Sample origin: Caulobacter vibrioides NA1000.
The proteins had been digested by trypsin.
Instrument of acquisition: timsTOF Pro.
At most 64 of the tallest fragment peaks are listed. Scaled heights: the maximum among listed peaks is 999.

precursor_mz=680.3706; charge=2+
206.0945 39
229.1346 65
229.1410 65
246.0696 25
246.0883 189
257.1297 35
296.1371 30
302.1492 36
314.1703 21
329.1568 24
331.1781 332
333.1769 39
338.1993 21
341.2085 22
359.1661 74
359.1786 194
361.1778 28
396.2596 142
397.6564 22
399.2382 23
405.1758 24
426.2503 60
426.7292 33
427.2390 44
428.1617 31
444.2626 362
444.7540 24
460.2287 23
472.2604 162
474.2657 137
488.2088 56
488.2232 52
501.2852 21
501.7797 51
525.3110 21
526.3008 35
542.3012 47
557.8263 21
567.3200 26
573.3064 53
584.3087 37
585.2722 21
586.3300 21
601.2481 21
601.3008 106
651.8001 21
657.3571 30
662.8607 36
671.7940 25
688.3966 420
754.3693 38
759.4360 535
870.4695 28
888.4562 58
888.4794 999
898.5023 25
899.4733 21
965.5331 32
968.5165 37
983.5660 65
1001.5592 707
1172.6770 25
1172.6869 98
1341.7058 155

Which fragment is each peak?
- y_4, 474.27
- y_6, 688.40
- y_7, 759.44
- y_8, 888.48
- y_9, 1001.56
- y_9++, 501.29
- y_10++, 557.83
- y_11++, 586.33
- b_3, 246.09
- b_4, 359.18
- b_5, 472.26
- b_6, 601.30
- y_8-H2O, 870.47
- a_4, 331.18
- a_5, 444.26
- a_6, 573.31
- int. IEA, 314.17

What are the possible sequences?
GMGLIEATLEAVR 99%

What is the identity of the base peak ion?
m/z 888.4794 is assigned as y_8, that is, the last 8 residues (EATLEAVR), charge 1+.

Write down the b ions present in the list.
b3, b4, b5 and b6.

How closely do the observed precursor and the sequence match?
Theory gives m/z 680.3687; the error is then +2.8 ppm.